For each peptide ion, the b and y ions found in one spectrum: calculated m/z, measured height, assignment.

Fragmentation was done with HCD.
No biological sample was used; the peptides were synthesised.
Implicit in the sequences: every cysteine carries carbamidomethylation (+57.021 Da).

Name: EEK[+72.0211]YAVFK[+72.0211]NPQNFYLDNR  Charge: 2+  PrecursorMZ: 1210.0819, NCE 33
175.119	19	y1
259.092	4	b2
289.162	55	y2
404.189	13	y3
459.209	35	b3
517.273	13	y4
622.272	3	b4
680.336	16	y5
693.309	11	b5
827.405	13	y6
939.446	4	b7
941.448	14	y7
1069.506	4	y8
1166.559	100	y9
1280.602	52	y10
1480.718	36	y11
1627.786	61	y12
1726.855	21	y13
1797.892	13	y14
1960.955	5	y15

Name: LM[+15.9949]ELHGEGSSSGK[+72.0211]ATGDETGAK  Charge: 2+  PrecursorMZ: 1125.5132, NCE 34
147.113	27	y1
218.150	31	y2
261.127	70	b2
275.171	68	y3
376.219	86	y4
390.169	100	b3
505.262	75	y5
640.312	38	b5
677.310	68	y7
778.358	47	y8
849.395	52	y9
1424.650	34	y15
1610.714	75	y17

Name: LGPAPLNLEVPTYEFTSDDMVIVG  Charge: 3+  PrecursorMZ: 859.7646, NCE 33
171.113	8	b2
175.108	53	y2
268.166	18	b3
288.192	4	y3
339.203	20	b4
436.255	9	b5
549.340	9	b6
663.382	10	b7
776.466	9	b8
905.509	32	b9
1004.578	100	b10
1202.678	19	b12
1365.741	8	b13
1494.784	15	b14
1641.852	3	b15

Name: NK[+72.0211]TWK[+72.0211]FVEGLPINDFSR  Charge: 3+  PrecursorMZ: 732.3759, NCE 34
175.119	9	y1
262.151	4	y2
315.166	14	b2
376.190	2	y6++
401.708	4	b5++
409.219	13	y3
416.214	5	b3
424.717	14	y7++
475.243	3	b6++
524.246	3	y4
574.291	1	y10++
602.293	4	b4
638.289	21	y5
751.373	10	y6
802.409	14	b5
848.426	100	y7
949.478	9	b6
961.510	3	y8
1018.532	18	y9
1048.546	1	b7
1147.574	11	y10
1234.610	2	b9
1246.643	3	y11
1393.711	1	y12

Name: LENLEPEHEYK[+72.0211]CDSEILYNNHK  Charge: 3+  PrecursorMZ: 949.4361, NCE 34
147.113	7	y1
243.134	77	b2
284.172	28	y2
338.164	2	y5++
357.177	100	b3
394.706	4	y6++
398.215	22	y3
470.261	15	b4
512.258	39	y4
559.285	2	y9++
599.304	12	b5
675.321	74	y5
788.405	73	y6
901.489	35	y7
962.458	4	b8
1030.532	13	y8
1086.494	3	b17++
1091.500	8	b9
1117.564	26	y9
1225.047	4	b19++
1232.591	18	y10
1254.564	15	b10
1454.680	14	b11

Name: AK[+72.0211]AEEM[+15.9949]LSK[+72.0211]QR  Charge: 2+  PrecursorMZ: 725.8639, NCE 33
175.119	31	y1
272.160	100	b2
303.178	19	y2
343.198	41	b3
472.240	8	b4
490.247	2	y7++
503.294	19	y3
554.769	7	y8++
590.326	51	y4
601.283	2	b5
690.345	4	y10++
703.410	31	y5
748.318	3	b6
850.445	22	y6
979.488	35	y7
1108.530	43	y8
1179.567	97	y9

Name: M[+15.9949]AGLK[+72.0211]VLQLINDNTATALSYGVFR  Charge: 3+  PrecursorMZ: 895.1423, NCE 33
175.119	16	y1
219.080	29	b2
276.101	18	b3
295.154	1	b5++
322.187	14	y2
344.689	3	b6++
389.185	21	b4
401.231	9	b7++
421.256	6	y3
465.260	5	b8++
478.277	28	y4
521.802	8	b9++
578.344	1	b10++
589.301	35	b5
641.341	36	y5
688.370	49	b6
728.373	84	y6
800.424	5	b14++
801.454	23	b7
841.457	70	y7
912.494	66	y8
929.512	35	b8
1013.541	100	y9
1042.597	35	b9
1084.579	71	y10
1155.681	12	b10
1185.626	23	y11
1269.724	2	b11
1299.669	16	y12
1384.750	2	b12
1414.696	11	y13
1498.793	1	b13
1528.739	31	y14
1641.823	4	y15

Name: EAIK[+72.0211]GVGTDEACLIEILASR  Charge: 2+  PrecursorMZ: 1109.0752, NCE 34
175.119	38	y1
201.087	83	b2
262.151	43	y2
314.171	26	b3
333.188	70	y3
446.272	93	y4
514.287	19	b4
559.356	72	y5
571.309	28	b5
670.377	17	b6
688.399	100	y6
801.483	61	y7
914.567	38	y8
943.473	9	b9
1529.752	4	b14
1547.773	67	y14
1703.863	50	y16

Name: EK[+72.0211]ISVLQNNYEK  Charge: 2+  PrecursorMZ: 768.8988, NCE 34
147.113	46	y1
330.166	100	b2
553.262	16	y4
604.320	75	y10++
667.305	20	y5
795.363	22	y6
908.447	63	y7
1007.516	24	y8
1094.548	93	y9
1207.632	38	y10

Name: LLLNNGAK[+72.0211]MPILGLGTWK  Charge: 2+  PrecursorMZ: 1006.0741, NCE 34
147.113	4	y1
227.175	35	b2
333.192	13	y2
340.259	4	b3
434.240	5	y3
454.302	3	b4
491.261	26	y4
568.345	1	b5
604.345	11	y5
625.367	2	b6
661.367	40	y6
696.404	2	b7
722.405	1	y13++
774.451	29	y7
836.448	1	y15++
887.535	4	y8
896.520	1	b8
984.588	100	y9
1027.560	1	b9
1115.628	42	y10
1315.744	25	y11
1386.781	10	y12
1443.803	18	y13
1557.846	7	y14
1671.889	5	y15
1784.973	1	y16